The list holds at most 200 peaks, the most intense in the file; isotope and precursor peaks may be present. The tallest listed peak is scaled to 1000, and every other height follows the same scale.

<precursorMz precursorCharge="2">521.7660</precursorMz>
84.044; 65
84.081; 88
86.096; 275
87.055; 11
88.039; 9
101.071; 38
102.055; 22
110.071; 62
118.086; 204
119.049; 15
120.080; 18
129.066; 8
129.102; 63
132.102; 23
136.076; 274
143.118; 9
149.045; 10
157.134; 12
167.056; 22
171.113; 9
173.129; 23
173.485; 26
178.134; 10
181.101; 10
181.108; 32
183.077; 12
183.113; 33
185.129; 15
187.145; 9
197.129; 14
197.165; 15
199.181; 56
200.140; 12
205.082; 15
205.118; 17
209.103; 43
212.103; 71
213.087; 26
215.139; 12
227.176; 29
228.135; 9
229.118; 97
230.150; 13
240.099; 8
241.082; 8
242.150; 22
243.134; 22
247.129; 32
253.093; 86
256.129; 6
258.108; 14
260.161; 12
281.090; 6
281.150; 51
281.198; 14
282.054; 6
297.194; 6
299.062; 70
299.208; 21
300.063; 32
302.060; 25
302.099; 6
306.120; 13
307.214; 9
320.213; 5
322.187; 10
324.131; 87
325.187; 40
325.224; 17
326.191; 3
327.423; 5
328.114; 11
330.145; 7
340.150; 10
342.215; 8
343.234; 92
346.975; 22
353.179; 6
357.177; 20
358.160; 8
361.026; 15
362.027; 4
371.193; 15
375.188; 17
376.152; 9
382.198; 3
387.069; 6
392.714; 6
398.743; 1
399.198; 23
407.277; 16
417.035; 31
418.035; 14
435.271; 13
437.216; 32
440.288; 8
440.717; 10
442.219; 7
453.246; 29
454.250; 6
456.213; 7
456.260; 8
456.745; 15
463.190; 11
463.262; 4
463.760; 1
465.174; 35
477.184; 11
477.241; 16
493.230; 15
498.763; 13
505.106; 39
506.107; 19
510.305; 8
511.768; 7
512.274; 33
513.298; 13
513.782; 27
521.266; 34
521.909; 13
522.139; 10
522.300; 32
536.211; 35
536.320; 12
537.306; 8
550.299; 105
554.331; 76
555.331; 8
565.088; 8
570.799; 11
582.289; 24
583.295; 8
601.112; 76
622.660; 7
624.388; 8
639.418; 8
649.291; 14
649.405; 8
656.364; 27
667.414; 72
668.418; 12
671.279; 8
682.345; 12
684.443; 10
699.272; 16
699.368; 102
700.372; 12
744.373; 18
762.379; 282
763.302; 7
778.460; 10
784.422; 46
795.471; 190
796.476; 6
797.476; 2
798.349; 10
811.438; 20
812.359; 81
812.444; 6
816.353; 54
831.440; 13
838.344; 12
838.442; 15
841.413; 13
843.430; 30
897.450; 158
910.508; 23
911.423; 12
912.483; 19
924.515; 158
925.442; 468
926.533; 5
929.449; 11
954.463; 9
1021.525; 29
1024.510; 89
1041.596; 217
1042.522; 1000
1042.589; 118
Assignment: LLAHDPDYV - 98%
Mods: none
Chemical formula: C48H71N11O15
Monoisotopic mass: 1041.5131 Da
Precursor mass error: +4.2 ppm
Cleavages seen: 5 of 8
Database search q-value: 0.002
Protein: Sister chromatid cohesion protein PDS5 homolog B (PDS5B, Q9NTI5)
Residues: 998-1006
Measured neutral mass: 1041.517 Da
Labelled peaks: y1 +V = 118.086, y2 +Y = 281.150, y4 +PD = 493.230, y7 +AHD = 816.353, b2 +LL = 227.176, b4 +AH = 435.271, b5 +D = 550.299, b7 +PD = 762.379, b8 +Y = 925.442, y7-H2O = 798.349, y8-H2O = 911.423, y8-H2O++ = 456.213, b7-H2O = 744.373, a2 = 199.181, a4 = 407.277, a5 = 522.300, a8 = 897.450, parent = 1042.522, LAH internal = 322.187, AHD internal = 324.131, DPD internal = 328.114, PDY internal = 376.152, LAHD internal = 437.216, HDPD internal = 465.174, L/I immonium = 86.096, D immonium = 88.039, H immonium = 110.071, Y immonium = 136.076

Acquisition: Taxonomy: Homo sapiens. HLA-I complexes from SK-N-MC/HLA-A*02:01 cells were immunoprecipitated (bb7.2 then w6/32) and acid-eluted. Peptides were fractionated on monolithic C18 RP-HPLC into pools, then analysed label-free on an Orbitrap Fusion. Sample conditions: run type: fraction series; strain: SK-N-MC expressing HLA-A*02:01; material: cells; health: Ewing sarcoma; treatment: untreated; extract: HLA class I peptides (bb7.2 immunoprecipitation); fraction: 7. The samples were not digested with a protease. Spectra from Orbitrap Fusion.